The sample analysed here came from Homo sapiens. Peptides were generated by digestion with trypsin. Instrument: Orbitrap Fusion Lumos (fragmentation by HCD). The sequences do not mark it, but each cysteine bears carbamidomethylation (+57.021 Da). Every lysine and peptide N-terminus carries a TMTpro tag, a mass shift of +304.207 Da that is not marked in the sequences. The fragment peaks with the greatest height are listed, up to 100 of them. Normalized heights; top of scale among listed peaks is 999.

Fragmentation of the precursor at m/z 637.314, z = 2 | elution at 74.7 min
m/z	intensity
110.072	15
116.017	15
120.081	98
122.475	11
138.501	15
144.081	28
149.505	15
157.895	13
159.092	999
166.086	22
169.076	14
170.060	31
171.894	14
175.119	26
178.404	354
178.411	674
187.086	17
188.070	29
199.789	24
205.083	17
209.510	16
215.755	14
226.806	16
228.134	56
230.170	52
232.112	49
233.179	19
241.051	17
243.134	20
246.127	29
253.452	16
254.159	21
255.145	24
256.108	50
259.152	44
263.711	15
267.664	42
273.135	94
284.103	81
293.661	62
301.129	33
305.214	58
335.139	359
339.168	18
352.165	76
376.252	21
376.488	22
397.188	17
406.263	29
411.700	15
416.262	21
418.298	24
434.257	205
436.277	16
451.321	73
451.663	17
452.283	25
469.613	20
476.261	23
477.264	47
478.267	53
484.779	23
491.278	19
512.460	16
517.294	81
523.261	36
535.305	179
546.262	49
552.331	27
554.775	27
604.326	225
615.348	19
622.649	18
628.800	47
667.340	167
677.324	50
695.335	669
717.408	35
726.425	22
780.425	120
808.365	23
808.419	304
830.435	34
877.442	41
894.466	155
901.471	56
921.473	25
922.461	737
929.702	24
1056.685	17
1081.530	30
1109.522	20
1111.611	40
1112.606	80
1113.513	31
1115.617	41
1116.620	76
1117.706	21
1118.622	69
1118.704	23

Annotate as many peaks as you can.
y1 +F 166.09, y2 +W 352.17, b1 +E 434.26, b2 +T 535.31, b3 +C 695.34, b4 +L 808.42, b5 +N 922.46, b2-H2O 517.29, b3-H2O 677.32, a1 406.26, a3 667.34, a4 780.43, a5 894.47, precursor-NH3++ 628.80, internal LN 228.13, internal NW-CO 273.14, internal NW 301.13, Imm-F 120.08, Imm-W 159.09, tag ion 305.21

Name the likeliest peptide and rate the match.
#1 ETCLNWF: very high

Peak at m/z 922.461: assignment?
Ion b5 is the peak at m/z 922.461: the first 5 residues (ETCLN), charge 1+.

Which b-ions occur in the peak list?
b1, b2, b3, b4 and b5.